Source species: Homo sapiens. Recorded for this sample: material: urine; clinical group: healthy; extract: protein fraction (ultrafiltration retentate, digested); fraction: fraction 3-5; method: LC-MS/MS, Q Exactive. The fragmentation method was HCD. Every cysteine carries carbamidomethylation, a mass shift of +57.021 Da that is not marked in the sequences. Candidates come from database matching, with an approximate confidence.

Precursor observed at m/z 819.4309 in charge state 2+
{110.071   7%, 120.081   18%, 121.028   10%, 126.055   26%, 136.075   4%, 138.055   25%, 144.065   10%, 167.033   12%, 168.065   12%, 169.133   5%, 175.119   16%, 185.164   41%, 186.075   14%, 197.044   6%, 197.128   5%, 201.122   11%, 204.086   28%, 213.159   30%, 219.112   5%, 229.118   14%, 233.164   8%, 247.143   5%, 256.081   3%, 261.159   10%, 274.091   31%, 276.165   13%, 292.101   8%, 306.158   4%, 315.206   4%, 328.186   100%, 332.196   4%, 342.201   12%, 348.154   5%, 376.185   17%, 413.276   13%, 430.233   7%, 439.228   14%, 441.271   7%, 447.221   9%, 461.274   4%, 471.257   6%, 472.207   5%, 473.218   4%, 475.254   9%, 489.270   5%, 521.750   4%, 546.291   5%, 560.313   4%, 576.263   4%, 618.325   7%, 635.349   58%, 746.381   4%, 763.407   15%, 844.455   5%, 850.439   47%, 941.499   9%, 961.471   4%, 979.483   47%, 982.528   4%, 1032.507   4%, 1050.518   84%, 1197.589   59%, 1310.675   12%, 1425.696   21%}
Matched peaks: 120.081 [Imm-F] | 136.075 [Imm-Y] | 169.133 [internal PV-CO] | 175.119 [y1] | 185.164 [a2] | 197.128 [internal PV] | 201.122 [internal LD-CO] | 213.159 [b2] | 219.112 [internal FA] | 229.118 [internal LD] | 233.164 [internal LF-CO] | 261.159 [internal LF] | 276.165 [y2] | 328.186 [b3] | 332.196 [internal LFA] | 342.201 [internal LDL] | 348.154 [internal FAE] | 376.185 [internal DLF] | 413.276 [a4] | 439.228 [y3] | 441.271 [b4] | 447.221 [internal DLFA] | 489.270 [internal LDLF] | 618.325 [y5-NH3] | 635.349 [y5] | 746.381 [y6-NH3] | 763.407 [y6] | 850.439 [y7] | 961.471 [y8-H2O] | 979.483 [y8] | 1032.507 [y9-H2O] | 1050.518 [y9] | 1197.589 [y10] | 1310.675 [y11] | 1425.696 [y12]
Assignment: VLDLFAESQPVYTR [confident, 99%]
Mods: none; Chemical formula: C75H116N18O23; Source protein: Alpha-N-acetylglucosaminidase (NAGLU, P54802); Position in protein: 380-393; Organism: Homo sapiens